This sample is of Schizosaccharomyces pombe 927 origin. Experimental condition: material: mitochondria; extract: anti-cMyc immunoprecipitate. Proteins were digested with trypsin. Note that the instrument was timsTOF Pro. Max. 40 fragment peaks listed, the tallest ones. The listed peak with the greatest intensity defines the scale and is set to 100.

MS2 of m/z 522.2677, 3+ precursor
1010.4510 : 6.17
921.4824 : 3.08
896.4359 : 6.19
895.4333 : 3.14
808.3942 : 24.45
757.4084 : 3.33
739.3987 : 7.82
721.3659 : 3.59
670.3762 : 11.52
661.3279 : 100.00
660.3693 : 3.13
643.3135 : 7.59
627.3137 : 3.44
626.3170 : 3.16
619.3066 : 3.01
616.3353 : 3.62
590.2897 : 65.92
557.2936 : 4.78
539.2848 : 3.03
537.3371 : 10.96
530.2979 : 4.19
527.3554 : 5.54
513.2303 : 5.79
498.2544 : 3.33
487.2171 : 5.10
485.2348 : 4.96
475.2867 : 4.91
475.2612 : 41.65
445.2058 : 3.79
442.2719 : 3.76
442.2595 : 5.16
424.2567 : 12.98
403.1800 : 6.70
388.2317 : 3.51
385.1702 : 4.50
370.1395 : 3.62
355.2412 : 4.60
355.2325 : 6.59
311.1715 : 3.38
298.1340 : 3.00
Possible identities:
1. IIQSIDSFADSNVR - confident, 99%
PTMs: none
Molecular formula: C67H109N19O24
Theoretical neutral mass: 1563.7893 Da
Explained intensity: 76%
Bond coverage: 9 of 13
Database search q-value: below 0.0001
Observed mass: 1563.781 Da
Annotated peaks:
1010.4510 : 6.17 = y9
921.4824 : 3.08 = n/a
896.4359 : 6.19 = n/a
895.4333 : 3.14 = y8
808.3942 : 24.45 = y7
757.4084 : 3.33 = b7
739.3987 : 7.82 = b7-H2O
721.3659 : 3.59 = n/a
670.3762 : 11.52 = b6
661.3279 : 100.00 = y6
660.3693 : 3.13 = n/a
643.3135 : 7.59 = y6-H2O
627.3137 : 3.44 = n/a
626.3170 : 3.16 = n/a
619.3066 : 3.01 = n/a
616.3353 : 3.62 = n/a
590.2897 : 65.92 = y5
557.2936 : 4.78 = n/a
539.2848 : 3.03 = n/a
537.3371 : 10.96 = b5-H2O
530.2979 : 4.19 = n/a
527.3554 : 5.54 = n/a
513.2303 : 5.79 = n/a
498.2544 : 3.33 = n/a
487.2171 : 5.10 = n/a
485.2348 : 4.96 = n/a
475.2867 : 4.91 = n/a
475.2612 : 41.65 = y4
445.2058 : 3.79 = n/a
442.2719 : 3.76 = b4
442.2595 : 5.16 = n/a
424.2567 : 12.98 = b4-H2O
403.1800 : 6.70 = int. SIDS
388.2317 : 3.51 = y3
385.1702 : 4.50 = n/a
370.1395 : 3.62 = n/a
355.2412 : 4.60 = n/a
355.2325 : 6.59 = b3
311.1715 : 3.38 = n/a
298.1340 : 3.00 = n/a